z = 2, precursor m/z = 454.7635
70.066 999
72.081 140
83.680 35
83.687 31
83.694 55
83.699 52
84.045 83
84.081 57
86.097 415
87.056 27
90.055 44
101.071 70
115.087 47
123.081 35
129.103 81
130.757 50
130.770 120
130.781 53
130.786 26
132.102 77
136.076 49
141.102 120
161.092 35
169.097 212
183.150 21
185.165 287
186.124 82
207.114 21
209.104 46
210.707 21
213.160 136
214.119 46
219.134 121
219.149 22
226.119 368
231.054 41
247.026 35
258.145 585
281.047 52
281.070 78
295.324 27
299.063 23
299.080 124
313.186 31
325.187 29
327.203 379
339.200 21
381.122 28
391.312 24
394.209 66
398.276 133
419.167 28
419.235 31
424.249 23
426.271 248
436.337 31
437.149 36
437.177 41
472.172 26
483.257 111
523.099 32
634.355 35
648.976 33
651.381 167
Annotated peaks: {"y1 +A": 90.055, "y2 +A": 161.092, "y3 +P": 258.145, "y5 +PQ": 483.257, "b2 +IV": 213.160, "b3 +N": 327.203, "b4 +V": 426.271, "b6 +PQ": 651.381, "b6-NH3": 634.355, "a2": 185.165, "a4": 398.276, "internal PA-CO": 141.102, "internal PA": 169.097, "internal VN-CO": 186.124, "internal VN": 214.119, "internal PQ": 226.119, "internal VNV": 313.186, "internal VPQ": 325.187, "internal PQPA": 394.209, "P immonium": 70.066, "V immonium": 72.081, "Q-NH3 immonium": 84.045, "L/I immonium": 86.097, "N immonium": 87.056, "Q immonium": 101.071}
Peptide call: IVNVPQPAA
Est. probability: 99%
Modifications: none
Formula: C41H69N11O12
Mass error: -0.3 ppm
Bonds covered: 6 of 8
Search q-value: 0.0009
Protein match: Transcriptional activator Myb (MYB, P10242)
Location: 269-277
Taxon: Homo sapiens
Precursor neutral mass: 907.512 Da

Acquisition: The sample comes from Homo sapiens. The sample: material: leukemic blasts; clinical group: acute myeloid leukemia; extract: MHC class I peptides. Enzyme field: none; sample not digested. Tandem mass spectra were obtained on Q Exactive HF.